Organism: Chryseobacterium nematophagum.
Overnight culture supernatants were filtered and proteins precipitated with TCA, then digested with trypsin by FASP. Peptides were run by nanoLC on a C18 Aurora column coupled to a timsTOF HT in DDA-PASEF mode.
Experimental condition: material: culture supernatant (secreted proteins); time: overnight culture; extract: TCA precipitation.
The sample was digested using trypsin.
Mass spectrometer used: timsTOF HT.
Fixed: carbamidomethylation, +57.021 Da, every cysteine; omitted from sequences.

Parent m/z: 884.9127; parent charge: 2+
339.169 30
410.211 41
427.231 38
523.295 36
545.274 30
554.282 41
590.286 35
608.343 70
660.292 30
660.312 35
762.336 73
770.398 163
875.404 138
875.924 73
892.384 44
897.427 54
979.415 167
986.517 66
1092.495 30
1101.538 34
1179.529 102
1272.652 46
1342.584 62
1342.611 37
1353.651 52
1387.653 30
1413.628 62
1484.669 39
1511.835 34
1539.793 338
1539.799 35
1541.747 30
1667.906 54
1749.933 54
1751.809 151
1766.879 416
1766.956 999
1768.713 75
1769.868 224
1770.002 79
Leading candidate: GNLAAYSISEGGSDWNK (prob. 90%)
Chemical formula: C76H113N21O28
Monoisotopic mass: 1767.8064 Da
Precursor mass error: +2.5 ppm
Explained intensity: 15%
Bond coverage: 7 of 16
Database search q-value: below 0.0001
Observed mass: 1767.811 Da
Fragment matches:
339.169 30 b4-NH3+
410.211 41 unassigned
427.231 38 b5+
523.295 36 unassigned
545.274 30 unassigned
554.282 41 unassigned
590.286 35 b6+
608.343 70 unassigned
660.292 30 b7-NH3+
660.312 35 unassigned
762.336 73 unassigned
770.398 163 unassigned
875.404 138 unassigned
875.924 73 unassigned
892.384 44 y8+
897.427 54 unassigned
979.415 167 y9+
986.517 66 unassigned
1092.495 30 y10+
1101.538 34 unassigned
1179.529 102 y11+
1272.652 46 unassigned
1342.584 62 y12+
1342.611 37 unassigned
1353.651 52 unassigned
1387.653 30 unassigned
1413.628 62 y13+
1484.669 39 y14+
1511.835 34 unassigned
1539.793 338 unassigned
1539.799 35 unassigned
1541.747 30 unassigned
1667.906 54 unassigned
1749.933 54 unassigned
1751.809 151 unassigned
1766.879 416 unassigned
1766.956 999 unassigned
1768.713 75 unassigned
1769.868 224 unassigned
1770.002 79 unassigned